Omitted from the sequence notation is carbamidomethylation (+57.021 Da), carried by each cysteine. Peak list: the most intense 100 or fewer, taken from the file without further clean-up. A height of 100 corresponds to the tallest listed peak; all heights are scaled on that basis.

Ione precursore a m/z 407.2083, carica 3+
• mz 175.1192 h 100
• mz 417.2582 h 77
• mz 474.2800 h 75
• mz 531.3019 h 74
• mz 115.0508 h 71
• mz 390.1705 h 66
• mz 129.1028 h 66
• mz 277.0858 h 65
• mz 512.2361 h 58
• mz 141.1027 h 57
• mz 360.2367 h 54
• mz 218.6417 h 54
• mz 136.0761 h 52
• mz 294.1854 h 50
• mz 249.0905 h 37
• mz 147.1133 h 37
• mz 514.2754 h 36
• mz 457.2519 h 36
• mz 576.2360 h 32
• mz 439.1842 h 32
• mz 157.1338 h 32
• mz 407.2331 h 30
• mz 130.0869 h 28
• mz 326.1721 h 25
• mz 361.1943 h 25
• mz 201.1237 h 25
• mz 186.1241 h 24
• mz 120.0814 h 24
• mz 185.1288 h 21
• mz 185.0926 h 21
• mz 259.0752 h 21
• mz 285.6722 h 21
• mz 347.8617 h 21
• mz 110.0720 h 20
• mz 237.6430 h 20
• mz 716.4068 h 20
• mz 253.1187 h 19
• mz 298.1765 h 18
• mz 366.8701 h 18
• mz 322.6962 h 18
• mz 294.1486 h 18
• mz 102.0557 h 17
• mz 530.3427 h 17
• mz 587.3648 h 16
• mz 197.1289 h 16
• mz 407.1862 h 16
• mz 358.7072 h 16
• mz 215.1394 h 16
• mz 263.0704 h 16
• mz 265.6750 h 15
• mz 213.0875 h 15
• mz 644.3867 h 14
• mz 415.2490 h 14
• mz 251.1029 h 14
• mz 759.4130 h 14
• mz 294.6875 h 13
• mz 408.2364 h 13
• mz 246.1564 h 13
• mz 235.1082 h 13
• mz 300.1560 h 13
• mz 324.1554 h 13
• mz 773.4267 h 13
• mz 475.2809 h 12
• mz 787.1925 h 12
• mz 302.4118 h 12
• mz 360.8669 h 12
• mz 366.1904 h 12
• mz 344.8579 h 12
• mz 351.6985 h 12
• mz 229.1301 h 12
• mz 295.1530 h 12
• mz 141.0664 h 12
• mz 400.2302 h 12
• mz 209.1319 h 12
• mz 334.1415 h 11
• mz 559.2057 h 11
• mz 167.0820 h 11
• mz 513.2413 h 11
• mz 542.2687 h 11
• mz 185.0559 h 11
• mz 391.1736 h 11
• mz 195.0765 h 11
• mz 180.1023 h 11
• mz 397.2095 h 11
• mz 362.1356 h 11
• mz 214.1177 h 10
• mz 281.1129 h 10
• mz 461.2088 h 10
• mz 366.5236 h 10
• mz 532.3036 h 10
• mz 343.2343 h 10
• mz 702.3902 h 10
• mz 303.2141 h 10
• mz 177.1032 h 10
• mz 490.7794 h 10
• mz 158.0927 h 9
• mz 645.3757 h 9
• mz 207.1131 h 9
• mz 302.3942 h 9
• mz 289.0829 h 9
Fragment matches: [(175.1192, "y1+ +R"), (417.2582, "y2+ +K(gg)"), (209.1319, "y2++"), (531.3019, "y3+ +N"), (644.3867, "y4+ +L"), (322.6962, "y4++"), (759.4130, "y5+ +D"), (277.0858, "b2+ +M(ox)E"), (390.1705, "b3+ +L"), (461.2088, "b4+ +A"), (576.2360, "b5+ +D"), (158.0927, "y1-NH3+"), (400.2302, "y2-NH3+"), (514.2754, "y3-NH3+"), (213.0875, "b2-CH4SO+"), (259.0752, "b2-H2O+"), (326.1721, "b3-CH4SO+"), (397.2095, "b4-CH4SO+"), (512.2361, "b5-CH4SO+"), (249.0905, "a2+"), (300.1560, "int(LAD)"), (102.0557, "Imm-E"), (391.1736, "b3+ isotope"), (513.2413, "b5-CH4SO+ isotope"), (532.3036, "y3+ isotope")]
Putative peptide: M(ox)ELADLNK(gg)R, secure
Modifications: oxidation on M1 and a diglycine remnant of ubiquitin on K8
Elemental formula: C49H86N16O18S
Calculated mass: 1218.6027 Da
Explained intensity: 33%
Source protein: Sterol regulatory element-binding protein cleavage-activating protein (SCAP, Q12770)
Residues: 447-455
Organism: Homo sapiens
Stretches of unproven order: M1-E2

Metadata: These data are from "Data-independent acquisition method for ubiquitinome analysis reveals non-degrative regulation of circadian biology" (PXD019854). Species sampled: Homo sapiens. Sample conditions: strain: U2OS; material: cells; treatment: MG132 (proteasome inhibitor); dose: 10 µM; time: 4 h; medium: DMEM with 10% fetal bovine serum; extract: diGly (K-ε-GG) antibody enrichment; fraction: pool P2. The digest was prepared with trypsin. Instrument used: Q Exactive. Fragmentation used: HCD.